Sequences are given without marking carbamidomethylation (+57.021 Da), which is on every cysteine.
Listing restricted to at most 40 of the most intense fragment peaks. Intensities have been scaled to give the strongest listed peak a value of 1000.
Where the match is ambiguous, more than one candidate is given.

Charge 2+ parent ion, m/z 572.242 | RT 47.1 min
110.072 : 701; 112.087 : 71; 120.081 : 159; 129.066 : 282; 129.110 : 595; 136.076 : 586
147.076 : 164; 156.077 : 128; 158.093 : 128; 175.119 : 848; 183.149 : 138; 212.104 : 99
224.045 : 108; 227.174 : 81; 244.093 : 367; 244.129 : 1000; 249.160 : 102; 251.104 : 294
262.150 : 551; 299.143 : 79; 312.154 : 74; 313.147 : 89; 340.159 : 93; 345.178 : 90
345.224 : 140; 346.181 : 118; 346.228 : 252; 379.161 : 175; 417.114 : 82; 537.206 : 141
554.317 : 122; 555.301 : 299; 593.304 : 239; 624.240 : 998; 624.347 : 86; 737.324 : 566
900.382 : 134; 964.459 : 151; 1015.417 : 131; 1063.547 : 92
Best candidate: GADYLSCDSR
Est. probability: 99%
Mods: only the fixed ones; Molecular formula: C45H70N14O19S; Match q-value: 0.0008; Organism: Homo sapiens; Cleavage: one end was not made by the enzyme
Interpreted peaks:
110.072 : 701 <none>; 112.087 : 71 <R-NH3 immonium>; 120.081 : 159 <none>; 129.066 : 282 <b2>; 129.110 : 595 <none>; 136.076 : 586 <Y immonium>
147.076 : 164 <none>; 156.077 : 128 <none>; 158.093 : 128 <y1-NH3>; 175.119 : 848 <y1>; 183.149 : 138 <none>; 212.104 : 99 <none>
224.045 : 108 <none>; 227.174 : 81 <none>; 244.093 : 367 <b3>; 244.129 : 1000 <none>; 249.160 : 102 <none>; 251.104 : 294 <none>
262.150 : 551 <y2>; 299.143 : 79 <none>; 312.154 : 74 <none>; 313.147 : 89 <none>; 340.159 : 93 <none>; 345.178 : 90 <none>
345.224 : 140 <none>; 346.181 : 118 <none>; 346.228 : 252 <none>; 379.161 : 175 <none>; 417.114 : 82 <none>; 537.206 : 141 <y4>
554.317 : 122 <none>; 555.301 : 299 <none>; 593.304 : 239 <none>; 624.240 : 998 <y5>; 624.347 : 86 <none>; 737.324 : 566 <y6>
900.382 : 134 <y7>; 964.459 : 151 <none>; 1015.417 : 131 <y8>; 1063.547 : 92 <none>

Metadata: Origin (species): Homo sapiens. Postmortem brain regions affected in the limbic stage of Alzheimer's disease (Braak III-IV) were compared with control brains by global proteomics, acetylation stoichiometry and phosphoproteomics. The regions are total hippocampus, CA1, entorhinal cortex and perirhinal cortex. Only 7 runs are deposited here, all from Alzheimer's disease tissue, mostly phosphoproteome runs. Sample conditions: material: brain tissue, entorhinal cortex; clinical group: Alzheimer's disease (Braak stage III-IV); extract: NAS-d3 chemical acetylation, unenriched peptides (global proteome and acetylome). The proteins had been digested by trypsin. Tandem mass spectra were obtained on Q Exactive HF by means of HCD fragmentation.